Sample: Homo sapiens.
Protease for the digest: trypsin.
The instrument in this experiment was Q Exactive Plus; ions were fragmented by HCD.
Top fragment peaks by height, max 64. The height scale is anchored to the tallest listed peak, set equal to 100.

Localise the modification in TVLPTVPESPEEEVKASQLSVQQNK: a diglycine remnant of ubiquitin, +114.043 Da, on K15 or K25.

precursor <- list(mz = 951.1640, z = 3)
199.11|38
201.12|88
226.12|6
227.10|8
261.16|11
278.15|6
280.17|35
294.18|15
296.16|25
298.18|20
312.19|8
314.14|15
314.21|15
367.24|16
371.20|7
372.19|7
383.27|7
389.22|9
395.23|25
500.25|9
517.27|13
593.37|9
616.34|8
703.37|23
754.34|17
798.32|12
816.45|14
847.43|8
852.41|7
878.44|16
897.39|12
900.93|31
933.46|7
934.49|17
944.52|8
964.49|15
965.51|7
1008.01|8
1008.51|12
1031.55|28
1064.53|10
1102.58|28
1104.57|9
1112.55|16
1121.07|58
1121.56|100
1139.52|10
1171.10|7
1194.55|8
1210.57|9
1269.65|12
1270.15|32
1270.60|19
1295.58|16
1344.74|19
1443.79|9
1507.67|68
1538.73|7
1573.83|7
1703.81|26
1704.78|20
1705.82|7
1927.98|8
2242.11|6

The modification sits at K15, so the peptide is TVLPTVPESPEEEVK[+114.0429]ASQLSVQQNK. y6 at 703.37, y7 at 816.45 and y9 at 1031.55 can be explained by K15 but not by K25.

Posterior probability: 0.99
Labelled peaks: {"b2": 201.12, "y2": 261.16, "PTV-H2O internal": 280.17, "LPT-H2O internal": 294.18, "PTV internal": 298.18, "LPT internal": 312.19, "PES internal": 314.14, "b3": 314.21, "y3-H2O": 371.20, "y3-NH3": 372.19, "y3": 389.22, "PTVP internal": 395.23, "y4-NH3": 500.25, "y4": 517.27, "b6-H2O": 593.37, "y5": 616.34, "y6": 703.37, "y7": 816.45, "y8": 944.52, "y16²⁺": 964.49, "y17²⁺": 1008.01, "y17²⁺ 13C": 1008.51, "y9": 1031.55, "y10": 1102.58, "y19-NH3²⁺": 1112.55, "y19²⁺": 1121.07, "y22²⁺": 1269.65, "y22²⁺ 13C": 1270.15, "y11": 1344.74, "y12": 1443.79, "y16": 1927.98}